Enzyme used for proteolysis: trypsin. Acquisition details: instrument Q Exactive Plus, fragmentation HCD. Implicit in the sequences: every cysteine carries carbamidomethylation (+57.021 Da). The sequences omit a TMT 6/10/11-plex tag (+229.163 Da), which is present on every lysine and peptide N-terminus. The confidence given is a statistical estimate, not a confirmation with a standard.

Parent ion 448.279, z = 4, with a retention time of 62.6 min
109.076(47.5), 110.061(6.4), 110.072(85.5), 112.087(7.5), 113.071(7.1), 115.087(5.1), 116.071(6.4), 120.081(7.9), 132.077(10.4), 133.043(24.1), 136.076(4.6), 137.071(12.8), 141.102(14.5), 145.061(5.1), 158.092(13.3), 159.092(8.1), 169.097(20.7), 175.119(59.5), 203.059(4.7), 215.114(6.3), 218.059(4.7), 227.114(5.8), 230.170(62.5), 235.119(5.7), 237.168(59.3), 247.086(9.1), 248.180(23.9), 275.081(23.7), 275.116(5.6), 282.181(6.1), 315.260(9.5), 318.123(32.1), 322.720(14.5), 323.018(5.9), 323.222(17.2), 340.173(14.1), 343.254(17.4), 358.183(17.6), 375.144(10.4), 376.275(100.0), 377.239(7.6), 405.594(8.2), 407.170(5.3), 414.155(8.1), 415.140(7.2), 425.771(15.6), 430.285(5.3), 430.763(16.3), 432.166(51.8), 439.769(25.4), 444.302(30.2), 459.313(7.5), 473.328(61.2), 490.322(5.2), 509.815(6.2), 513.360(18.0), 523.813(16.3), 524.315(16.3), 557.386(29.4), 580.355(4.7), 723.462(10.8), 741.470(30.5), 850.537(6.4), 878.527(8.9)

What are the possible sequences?
ITLPSHPALGTPK 99%

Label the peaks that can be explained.
y1 376.275 | immonium H 110.072 | cleaved tag 230.170 | y2 473.328 | y2^2+ 237.168 | b5 741.470 | b2 444.302 | b3 557.386 | b6^2+ 439.769 | internal PA 169.097 | b1 343.254 | b6-18^2+ 430.763 | b8^2+ isotope 524.315 | b8^2+ 523.813 | internal PA-28 141.102 | b5-18 723.462 | a1 315.260 | b6 878.527 | a6 850.537 | internal PAL 282.181 | internal HP 235.119 | b9^2+ 580.355